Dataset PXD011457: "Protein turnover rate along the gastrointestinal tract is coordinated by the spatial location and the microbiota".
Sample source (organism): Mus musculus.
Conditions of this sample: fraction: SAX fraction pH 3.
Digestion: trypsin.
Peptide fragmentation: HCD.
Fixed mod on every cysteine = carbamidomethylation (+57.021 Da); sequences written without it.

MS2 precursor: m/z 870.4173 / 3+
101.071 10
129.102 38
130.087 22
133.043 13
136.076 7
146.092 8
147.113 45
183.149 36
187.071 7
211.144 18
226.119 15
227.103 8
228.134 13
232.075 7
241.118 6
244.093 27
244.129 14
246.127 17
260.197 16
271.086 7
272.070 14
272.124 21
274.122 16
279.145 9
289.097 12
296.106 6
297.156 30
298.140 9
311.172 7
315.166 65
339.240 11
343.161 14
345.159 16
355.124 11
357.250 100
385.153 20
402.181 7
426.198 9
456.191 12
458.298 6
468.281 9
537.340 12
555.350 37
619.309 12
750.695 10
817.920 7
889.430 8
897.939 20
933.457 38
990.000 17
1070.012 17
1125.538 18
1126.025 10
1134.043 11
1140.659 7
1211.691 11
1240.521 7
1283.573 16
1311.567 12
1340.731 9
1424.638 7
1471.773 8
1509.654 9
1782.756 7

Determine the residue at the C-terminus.
Lysine, K.

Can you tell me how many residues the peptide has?
Number of residues: 23.

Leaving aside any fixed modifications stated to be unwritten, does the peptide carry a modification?
Yes. Mods: deamidation on N2.

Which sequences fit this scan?
AN[+0.9840]GVQCLACYMEAGRVCIPTPLK
Match confidence: 98%
Alternative assignments: none found

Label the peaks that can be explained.
357.25 y3 | 315.17 a4 | 147.11 y1 | 129.10 y1-H2O | 933.46 y16++ | 555.35 y5 | 183.15 internal-IP-CO | 244.09 b3 | 130.09 y1-NH3 | 272.12 internal-N[+0.9840]GV | 897.94 y15++ | 211.14 internal-IP | 1125.54 y19-NH3++ | 990.00 y17++ | 1070.01 y18++ | 246.13 internal-CL-CO | 274.12 internal-CL | 260.20 y2 | 345.16 internal-CLA | 343.16 b4 | 228.13 internal-VQ | 133.04 C(cam) immonium | 537.34 y5-H2O | 289.10 internal-QC | 339.24 y3-H2O | 1211.69 y11 | 1134.04 y19++ | 101.07 Q immonium | 1340.73 y12 | 1471.77 y13 | 889.43 y15-NH3++ | 817.92 y14++ | 136.08 Y immonium | 232.08 internal-AC | 402.18 internal-QCL | 187.07 b2 | 1140.66 y10 | 458.30 y4